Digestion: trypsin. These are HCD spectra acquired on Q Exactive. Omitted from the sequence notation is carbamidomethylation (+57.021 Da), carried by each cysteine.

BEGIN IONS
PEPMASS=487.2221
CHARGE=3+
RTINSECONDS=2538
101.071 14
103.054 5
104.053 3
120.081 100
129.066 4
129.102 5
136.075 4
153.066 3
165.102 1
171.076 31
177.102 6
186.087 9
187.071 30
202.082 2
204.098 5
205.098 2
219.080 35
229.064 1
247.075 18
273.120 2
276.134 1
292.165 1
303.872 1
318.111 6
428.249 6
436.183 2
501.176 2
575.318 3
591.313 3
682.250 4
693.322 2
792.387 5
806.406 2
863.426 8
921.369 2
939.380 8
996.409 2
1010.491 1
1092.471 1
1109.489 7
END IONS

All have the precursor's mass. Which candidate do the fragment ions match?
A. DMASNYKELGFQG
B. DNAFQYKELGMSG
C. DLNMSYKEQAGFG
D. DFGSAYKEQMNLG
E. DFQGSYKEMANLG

Candidate A.

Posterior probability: 0.99
Peak identities:
ion	m/z
y2	204.098
b2	247.075
b3	318.111
b6	682.250
b8	939.380
b10	1109.489
y2-H2O	186.087
y2-NH3	187.071
b2-H2O	229.064
b5-H2O	501.176
b8-H2O	921.369
b10-NH3	1092.471
a2	219.080
internal GF-CO	177.102
internal SN	202.082
internal GF	205.098
internal ASN	273.120
internal FQ	276.134
internal YK	292.165
internal KELG	428.249
internal ASNY	436.183
immonium Q	101.071
immonium M	104.053
immonium F	120.081
immonium Y	136.075